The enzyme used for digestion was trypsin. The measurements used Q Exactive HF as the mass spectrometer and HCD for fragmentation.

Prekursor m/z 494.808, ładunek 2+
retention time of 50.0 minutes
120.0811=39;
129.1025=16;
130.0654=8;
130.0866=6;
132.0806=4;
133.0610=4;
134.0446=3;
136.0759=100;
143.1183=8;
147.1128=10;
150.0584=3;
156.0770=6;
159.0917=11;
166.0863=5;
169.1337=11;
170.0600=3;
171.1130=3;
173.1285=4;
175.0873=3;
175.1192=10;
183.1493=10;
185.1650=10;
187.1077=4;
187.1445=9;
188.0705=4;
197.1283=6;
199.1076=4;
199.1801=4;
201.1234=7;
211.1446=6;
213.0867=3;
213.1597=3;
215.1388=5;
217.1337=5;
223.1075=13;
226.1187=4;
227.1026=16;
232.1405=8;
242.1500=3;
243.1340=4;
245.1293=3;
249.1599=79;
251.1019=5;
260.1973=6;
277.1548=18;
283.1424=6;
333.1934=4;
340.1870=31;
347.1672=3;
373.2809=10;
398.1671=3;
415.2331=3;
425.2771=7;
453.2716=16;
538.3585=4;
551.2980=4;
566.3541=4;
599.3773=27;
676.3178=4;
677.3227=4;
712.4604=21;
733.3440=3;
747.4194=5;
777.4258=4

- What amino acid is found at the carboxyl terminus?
  Lysine, i.e. K.

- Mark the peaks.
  [(147.1128, "y1+"), (260.1973, "y2+"), (373.2809, "y3+"), (599.3773, "y5+"), (712.4604, "y6+"), (277.1548, "b2+"), (129.1025, "y1-H2O+"), (130.0866, "y1-NH3+"), (249.1599, "a2+"), (183.1493, "LP-CO internal"), (199.1076, "PE-CO internal"), (211.1446, "LP internal"), (215.1388, "EL-CO internal"), (227.1026, "PE internal"), (243.1340, "EL internal"), (340.1870, "LPE internal"), (453.2716, "ILPE internal"), (136.0759, "Imm-Y")]

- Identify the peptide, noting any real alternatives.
  1. YILPELLK (98%)

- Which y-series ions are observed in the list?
  y1, y2, y3, y5 and y6.

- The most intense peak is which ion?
  Identity of m/z 136.0759: Imm-Y - the immonium ion of tyrosine.

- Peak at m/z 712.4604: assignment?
  m/z 712.4604: y6+, the last 6 residues (LPELLK), charge 1+.

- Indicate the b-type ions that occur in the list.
  b2.